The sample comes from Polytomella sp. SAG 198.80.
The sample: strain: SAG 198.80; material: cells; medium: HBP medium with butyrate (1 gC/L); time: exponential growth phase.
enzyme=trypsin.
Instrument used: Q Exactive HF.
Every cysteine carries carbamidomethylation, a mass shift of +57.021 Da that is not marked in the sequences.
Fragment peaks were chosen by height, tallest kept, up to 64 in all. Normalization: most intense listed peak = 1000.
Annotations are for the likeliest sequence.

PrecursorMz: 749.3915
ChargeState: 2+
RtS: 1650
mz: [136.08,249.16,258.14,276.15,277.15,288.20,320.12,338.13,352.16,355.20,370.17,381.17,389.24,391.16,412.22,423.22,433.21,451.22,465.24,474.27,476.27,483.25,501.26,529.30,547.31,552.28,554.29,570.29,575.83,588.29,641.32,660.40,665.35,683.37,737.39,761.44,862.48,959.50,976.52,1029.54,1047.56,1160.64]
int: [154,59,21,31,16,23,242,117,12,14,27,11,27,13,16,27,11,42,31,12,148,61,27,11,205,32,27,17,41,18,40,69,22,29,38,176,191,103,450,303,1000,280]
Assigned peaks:
y2 +EK	276.15
y3 +I	389.24
y4 +S	476.27
y5 +A	547.31
y7 +TI	761.44
y8 +T	862.48
y9 +N	976.52
y10 +A	1047.56
y11 +I	1160.64
b3 +SSY	338.13
b4 +I	451.22
y2-H2O	258.14
y5-H2O	529.30
y9-NH3	959.50
y10-H2O	1029.54
b3-H2O	320.12
b4-H2O	433.21
a4	423.22
YI-CO internal	249.16
YI internal	277.15
imm. Y	136.08
Top hit: SSYIANTTIASIEK
Confidence: 99%
Runners-up: n/a
Chemical formula: C65H108N16O24
Calculated mass: 1496.7722 Da
Intensity explained: 86%
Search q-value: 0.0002
Observed mass: 1496.768 Da